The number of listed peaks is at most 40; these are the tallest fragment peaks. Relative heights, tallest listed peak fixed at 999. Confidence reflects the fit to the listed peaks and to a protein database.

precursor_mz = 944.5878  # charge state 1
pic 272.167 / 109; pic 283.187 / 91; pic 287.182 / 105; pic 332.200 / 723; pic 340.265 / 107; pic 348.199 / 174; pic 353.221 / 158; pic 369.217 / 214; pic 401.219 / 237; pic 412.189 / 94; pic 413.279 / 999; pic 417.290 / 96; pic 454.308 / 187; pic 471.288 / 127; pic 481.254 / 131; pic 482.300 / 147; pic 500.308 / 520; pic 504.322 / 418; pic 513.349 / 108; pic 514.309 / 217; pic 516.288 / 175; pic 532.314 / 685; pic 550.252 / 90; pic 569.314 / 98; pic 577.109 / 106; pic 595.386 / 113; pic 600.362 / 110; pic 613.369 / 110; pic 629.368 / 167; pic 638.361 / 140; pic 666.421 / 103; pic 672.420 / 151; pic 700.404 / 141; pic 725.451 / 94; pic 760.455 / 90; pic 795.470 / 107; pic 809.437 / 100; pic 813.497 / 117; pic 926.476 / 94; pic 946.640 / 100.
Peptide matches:
1. ALFISPALI, 0.99
Modified residues: none; Calculated mass: 943.5743 Da; Error: +6.6 ppm; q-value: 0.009; Protein: ATP synthase F(0) complex subunit C1, mitochondrial (ATP5MC1, P05496); Residues: 6-14; Organism: Homo sapiens; Order not fixed by the main ion series: A1-L2
Explained peaks:
413.279 → y4+
500.308 → y5+
760.455 → y7+
332.200 → b3+
532.314 → b5+
629.368 → b6+
700.404 → b7+
813.497 → b8+
482.300 → y5-H2O+
595.386 → y6-H2O+
514.309 → b5-H2O+
795.470 → b8-H2O+
504.322 → a5+
369.217 → int. ISPA

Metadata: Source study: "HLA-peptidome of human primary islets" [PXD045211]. Sampled organism(s): Homo sapiens. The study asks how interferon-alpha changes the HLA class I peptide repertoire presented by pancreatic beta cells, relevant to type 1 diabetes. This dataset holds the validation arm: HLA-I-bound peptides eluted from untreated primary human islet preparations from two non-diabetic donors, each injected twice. The sample: material: pancreatic islets; clinical group: non-diabetic donor; treatment: none (untreated); extract: HLA class I-bound peptides (W6/32 immunoprecipitation). There was no protease digestion in this experiment. The spectra were recorded on timsTOF SCP.